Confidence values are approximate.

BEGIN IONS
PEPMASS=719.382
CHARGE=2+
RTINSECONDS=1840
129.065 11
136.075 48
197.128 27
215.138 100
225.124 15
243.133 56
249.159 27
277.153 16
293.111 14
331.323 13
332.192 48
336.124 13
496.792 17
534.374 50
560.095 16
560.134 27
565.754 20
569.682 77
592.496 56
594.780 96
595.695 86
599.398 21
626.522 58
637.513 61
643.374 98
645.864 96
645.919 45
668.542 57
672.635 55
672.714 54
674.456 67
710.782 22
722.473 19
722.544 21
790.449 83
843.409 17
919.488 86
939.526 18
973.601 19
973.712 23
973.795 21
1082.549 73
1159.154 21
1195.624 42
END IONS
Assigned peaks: y3 = 332.192, y6 = 643.374, y7 = 790.449, y8 = 919.488, y9 = 1082.549, y10 = 1195.624, b2 = 243.133, b2-H2O = 225.124, a2 = 215.138, Imm-Y = 136.075
Proposed peptides:
1. EILYEFPTIGQK	0.99
PTMs: none | Bonds covered: 6 of 11 | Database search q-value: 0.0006 | Protein's organism: Spironucleus salmonicida | Neutral mass: 1436.749 Da

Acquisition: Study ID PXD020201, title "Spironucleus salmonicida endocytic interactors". The sample material stems from Spironucleus salmonicida. Sample details: extract: native anti-HA co-immunoprecipitation eluate. Protease: trypsin. Acquisition was done on Orbitrap Fusion Lumos.